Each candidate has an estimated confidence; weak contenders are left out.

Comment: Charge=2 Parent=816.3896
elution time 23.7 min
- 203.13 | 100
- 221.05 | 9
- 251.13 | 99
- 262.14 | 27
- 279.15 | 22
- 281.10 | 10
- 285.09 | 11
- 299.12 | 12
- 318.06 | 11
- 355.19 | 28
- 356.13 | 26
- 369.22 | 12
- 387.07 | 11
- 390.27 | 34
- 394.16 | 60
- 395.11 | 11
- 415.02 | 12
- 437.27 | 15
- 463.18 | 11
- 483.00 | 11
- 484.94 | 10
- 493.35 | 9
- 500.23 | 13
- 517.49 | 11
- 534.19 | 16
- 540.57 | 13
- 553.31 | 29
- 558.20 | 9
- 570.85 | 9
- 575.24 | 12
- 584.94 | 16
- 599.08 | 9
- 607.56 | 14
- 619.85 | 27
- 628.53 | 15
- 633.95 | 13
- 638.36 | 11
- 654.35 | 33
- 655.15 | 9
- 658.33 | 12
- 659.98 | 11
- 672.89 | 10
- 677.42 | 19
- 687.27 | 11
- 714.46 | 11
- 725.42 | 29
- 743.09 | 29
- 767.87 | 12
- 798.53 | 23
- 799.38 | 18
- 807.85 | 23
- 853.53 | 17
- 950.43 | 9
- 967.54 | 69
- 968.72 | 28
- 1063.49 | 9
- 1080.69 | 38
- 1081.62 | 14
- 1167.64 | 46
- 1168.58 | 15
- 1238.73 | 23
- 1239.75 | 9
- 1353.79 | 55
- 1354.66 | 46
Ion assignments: 251.13 a2, 967.54 y8, 394.16 b3, 1353.79 y12, 1354.66 y12 isotope, 1167.64 y10, 1080.69 y9, 390.27 y3, 654.35 y5, 743.09 y13^2+, 553.31 y4, 725.42 y6, 968.72 y8 isotope, 262.14 y2, 619.85 y11^2+, 1238.73 y11, 279.15 b2, 853.53 y7, 534.19 b5-H2O, 1168.58 y10 isotope, 437.27 a4, 1081.62 y9 isotope, 395.11 b3 isotope, 655.15 y5 isotope, 950.43 a9 or y8-NH3, 1239.75 y11 isotope
Sequence: FMDASINQATYKDK
How sure: 0.99
Mods: none | Error: -0.9 ppm | Matched intensity: 58% | Cleavages seen: 12 of 13 | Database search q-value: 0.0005 | Taxon: Ruminiclostridium cellulolyticum | Measured neutral mass: 1630.765 Da

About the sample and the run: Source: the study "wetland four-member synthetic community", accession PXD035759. The sample: organism: Ruminiclostridium cellulolyticum + Desulfovibrio vulgaris + Methanospirillum hungatei + Methanosaeta concilii; strain: H10 + Hildenborough + JF-1 + GP6; material: cells (quad-culture cell pellet); medium: modified VM medium with 10 g/L cellulose. Proteins were cut into peptides with trypsin. Mass spectrometer LTQ Orbitrap Elite, fragmentation HCD. Fragment tolerance: 0.5 m/z.